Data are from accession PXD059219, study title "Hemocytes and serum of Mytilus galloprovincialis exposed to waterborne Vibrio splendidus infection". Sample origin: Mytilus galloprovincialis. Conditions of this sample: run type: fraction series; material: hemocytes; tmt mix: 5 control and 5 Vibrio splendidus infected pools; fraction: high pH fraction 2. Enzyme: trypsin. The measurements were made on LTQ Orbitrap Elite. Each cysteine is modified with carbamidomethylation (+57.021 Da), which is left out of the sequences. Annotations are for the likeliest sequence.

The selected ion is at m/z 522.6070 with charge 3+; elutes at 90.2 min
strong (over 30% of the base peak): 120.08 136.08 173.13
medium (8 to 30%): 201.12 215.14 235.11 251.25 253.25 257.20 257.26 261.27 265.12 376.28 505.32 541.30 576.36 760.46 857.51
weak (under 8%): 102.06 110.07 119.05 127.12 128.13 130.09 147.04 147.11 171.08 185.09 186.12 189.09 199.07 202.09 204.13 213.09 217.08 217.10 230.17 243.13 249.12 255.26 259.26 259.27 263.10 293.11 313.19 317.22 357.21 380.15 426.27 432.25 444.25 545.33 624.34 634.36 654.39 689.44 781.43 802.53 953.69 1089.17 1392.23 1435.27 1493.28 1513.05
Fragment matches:
136.08  imm. Y
265.12  a2
760.46  y7
857.51  y8
541.30  int PSKLD
204.13  y2
313.19  int PSK
317.22  y3
545.33  y5
130.09  y1-NH3
147.11  y1
293.11  b2
102.06  imm. E
432.25  y4
426.27  int PSKL
357.21  int KLD
654.39  int PSKLDL
380.15  b3
186.12  y2-H2O
Best candidate: YESLTDPSKLDLGK
Confidence in the match: 99%
Not ruled out: -
Precursor mass error: +0.5 ppm | Intensity explained: 38% | Precursor neutral mass: 1564.799 Da | Order not fixed by the main ion series: Y1-E2, L4-D6, S8-K9